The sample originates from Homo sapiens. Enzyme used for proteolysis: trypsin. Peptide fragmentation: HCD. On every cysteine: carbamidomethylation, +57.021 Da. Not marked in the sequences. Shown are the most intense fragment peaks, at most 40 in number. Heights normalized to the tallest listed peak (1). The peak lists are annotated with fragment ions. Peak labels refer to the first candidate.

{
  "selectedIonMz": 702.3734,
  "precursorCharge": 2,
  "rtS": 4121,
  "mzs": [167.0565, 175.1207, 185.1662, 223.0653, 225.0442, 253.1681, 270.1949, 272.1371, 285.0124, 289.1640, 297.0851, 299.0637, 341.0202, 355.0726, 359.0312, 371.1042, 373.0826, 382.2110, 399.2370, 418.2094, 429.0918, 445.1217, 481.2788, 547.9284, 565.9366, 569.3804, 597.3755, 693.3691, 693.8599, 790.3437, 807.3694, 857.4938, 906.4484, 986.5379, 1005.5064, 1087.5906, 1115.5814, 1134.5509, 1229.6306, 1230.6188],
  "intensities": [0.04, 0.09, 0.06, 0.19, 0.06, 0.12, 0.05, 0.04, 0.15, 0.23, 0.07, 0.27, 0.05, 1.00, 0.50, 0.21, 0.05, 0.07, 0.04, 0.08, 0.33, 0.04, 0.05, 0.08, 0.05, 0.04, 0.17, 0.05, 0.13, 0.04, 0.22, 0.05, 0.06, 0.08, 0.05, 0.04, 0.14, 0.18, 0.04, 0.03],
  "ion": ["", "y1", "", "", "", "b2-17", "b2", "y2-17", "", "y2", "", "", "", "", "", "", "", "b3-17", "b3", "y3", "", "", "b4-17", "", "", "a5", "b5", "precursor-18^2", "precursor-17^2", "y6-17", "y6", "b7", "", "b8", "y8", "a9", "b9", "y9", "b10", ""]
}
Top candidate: IREVVPYEENR
Probability correct: 99%
Modifications: none; Formula: C61H98N18O20; Theoretical neutral mass: 1402.7205 Da; Precursor mass error: +8.4 ppm; Intensity explained: 38%; Cleavages seen: 7 of 10; Protein match: Tyrosine-protein phosphatase non-receptor type 14 (PTPN14, Q15678); Species: Homo sapiens; Neutral mass: 1402.732 Da; Order not shown by the fragments: I1-R2, P6-Y7